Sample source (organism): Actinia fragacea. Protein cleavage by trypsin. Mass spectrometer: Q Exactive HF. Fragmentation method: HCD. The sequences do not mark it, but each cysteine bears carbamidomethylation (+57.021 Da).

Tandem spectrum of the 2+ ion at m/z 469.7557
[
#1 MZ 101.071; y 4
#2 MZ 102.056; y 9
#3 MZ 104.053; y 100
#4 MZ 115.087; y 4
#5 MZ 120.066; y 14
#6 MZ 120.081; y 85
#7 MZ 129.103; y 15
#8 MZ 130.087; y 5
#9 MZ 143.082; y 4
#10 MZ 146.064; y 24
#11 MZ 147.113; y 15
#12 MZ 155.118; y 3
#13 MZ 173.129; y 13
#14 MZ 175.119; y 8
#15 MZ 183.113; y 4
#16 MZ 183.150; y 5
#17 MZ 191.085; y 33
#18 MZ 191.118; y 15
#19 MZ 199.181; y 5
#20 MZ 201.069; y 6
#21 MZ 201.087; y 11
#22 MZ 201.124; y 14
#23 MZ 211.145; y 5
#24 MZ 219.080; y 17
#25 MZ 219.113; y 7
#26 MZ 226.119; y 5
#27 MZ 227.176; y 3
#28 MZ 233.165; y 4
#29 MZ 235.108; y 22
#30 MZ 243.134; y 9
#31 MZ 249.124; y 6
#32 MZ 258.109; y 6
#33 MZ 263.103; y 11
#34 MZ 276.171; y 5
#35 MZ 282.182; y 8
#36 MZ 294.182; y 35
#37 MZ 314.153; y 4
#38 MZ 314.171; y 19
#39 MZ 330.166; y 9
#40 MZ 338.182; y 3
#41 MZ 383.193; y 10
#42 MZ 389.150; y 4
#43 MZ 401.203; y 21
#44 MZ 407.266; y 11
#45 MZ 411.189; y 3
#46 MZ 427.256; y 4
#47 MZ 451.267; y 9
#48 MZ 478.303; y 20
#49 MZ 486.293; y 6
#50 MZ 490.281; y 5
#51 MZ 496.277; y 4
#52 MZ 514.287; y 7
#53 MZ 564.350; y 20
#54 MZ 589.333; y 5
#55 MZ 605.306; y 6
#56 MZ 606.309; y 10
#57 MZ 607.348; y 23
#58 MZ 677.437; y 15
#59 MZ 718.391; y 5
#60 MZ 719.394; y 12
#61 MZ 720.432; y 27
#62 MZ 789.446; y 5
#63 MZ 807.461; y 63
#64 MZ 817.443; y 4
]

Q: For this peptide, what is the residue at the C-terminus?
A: Lysine (K).

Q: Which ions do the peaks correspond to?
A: 147.11 is y1+, 294.18 is y2+, 407.27 is y3+, 478.30 is y4+, 607.35 is y5+, 720.43 is y6+, 807.46 is y7+, 219.08 is b2+, 129.10 is y1-H2O+, 130.09 is y1-NH3+, 276.17 is y2-H2O+, 589.33 is y5-H2O+, 789.45 is y7-H2O+, 201.07 is b2-H2O+, 314.15 is b3-H2O+, 191.09 is a2+, 173.13 is internal SL-CO, 183.11 is internal SL-H2O, 201.09 is internal EA, 201.12 is internal SL, 243.13 is internal LE, 314.17 is internal LEA, 330.17 is internal SLE, 401.20 is internal SLEA, 427.26 is internal LEAL, 102.06 is imm(E), 104.05 is imm(M), 120.08 is imm(F)

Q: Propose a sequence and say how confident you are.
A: MSLEALFK
Posterior probability: 0.99
Close rivals: none found

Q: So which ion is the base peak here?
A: The signal at m/z 104.053 corresponds to imm(M), namely the immonium ion of methionine.

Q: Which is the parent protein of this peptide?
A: Coronin (LOC116293970, A0A6P8HXL0, Actinia tenebrosa), residues 386 to 393.